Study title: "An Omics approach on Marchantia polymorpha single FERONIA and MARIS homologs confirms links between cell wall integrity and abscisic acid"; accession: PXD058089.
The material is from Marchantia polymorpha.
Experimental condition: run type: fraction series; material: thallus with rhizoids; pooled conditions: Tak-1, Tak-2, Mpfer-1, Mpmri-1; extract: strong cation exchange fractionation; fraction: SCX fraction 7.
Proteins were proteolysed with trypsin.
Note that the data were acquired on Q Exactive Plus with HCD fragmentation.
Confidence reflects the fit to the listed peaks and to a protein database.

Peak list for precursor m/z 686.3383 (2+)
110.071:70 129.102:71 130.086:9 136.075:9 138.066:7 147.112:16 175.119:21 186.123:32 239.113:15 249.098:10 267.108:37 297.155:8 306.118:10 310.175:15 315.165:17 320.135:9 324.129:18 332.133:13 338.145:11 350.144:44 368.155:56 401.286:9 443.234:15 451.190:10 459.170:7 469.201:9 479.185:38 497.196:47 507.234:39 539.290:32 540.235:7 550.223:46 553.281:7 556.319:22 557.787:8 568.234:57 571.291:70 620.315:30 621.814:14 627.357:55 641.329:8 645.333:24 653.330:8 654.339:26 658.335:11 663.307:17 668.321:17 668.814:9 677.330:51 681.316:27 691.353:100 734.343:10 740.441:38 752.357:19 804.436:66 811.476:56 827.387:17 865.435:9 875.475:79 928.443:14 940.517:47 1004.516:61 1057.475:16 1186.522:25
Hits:
1) ETHEAIAIAM(+15.99)NR, probability 0.99
Monoisotopic mass: 1370.6612 Da
Mass error: +0.6 ppm
Cleavages seen: 9 of 11
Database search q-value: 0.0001
Measured neutral mass: 1370.662 Da
Order not shown by the fragments: A9-N11
Fragment matches: 110.071 [H immonium], 175.119 [y1], 239.113 [int. TH], 249.098 [int. HE-H2O], 267.108 [int. HE], 320.135 [int. HEA-H2O], 338.145 [int. HEA], 350.144 [b3-H2O], 368.155 [b3], 443.234 [y4-CH4SO], 469.201 [a4], 479.185 [b4-H2O], 497.196 [b4], 507.234 [y4], 539.290 [y10-CH4SO^2+], 550.223 [b5-H2O], 556.319 [y5-CH4SO], 568.234 [b5], 571.291 [y10^2+], 620.315 [y5], 621.814 [y11^2+], 627.357 [y6-CH4SO], 654.339 [parent-CH4SO^2+], 663.307 [b6-H2O], 677.330 [parent-H2O^2+], 681.316 [b6], 691.353 [y6], 734.343 [b7-H2O], 740.441 [y7-CH4SO], 752.357 [b7], 804.436 [y7], 811.476 [y8-CH4SO], 865.435 [b8], 875.475 [y8], 940.517 [y9-CH4SO], 1004.516 [y9]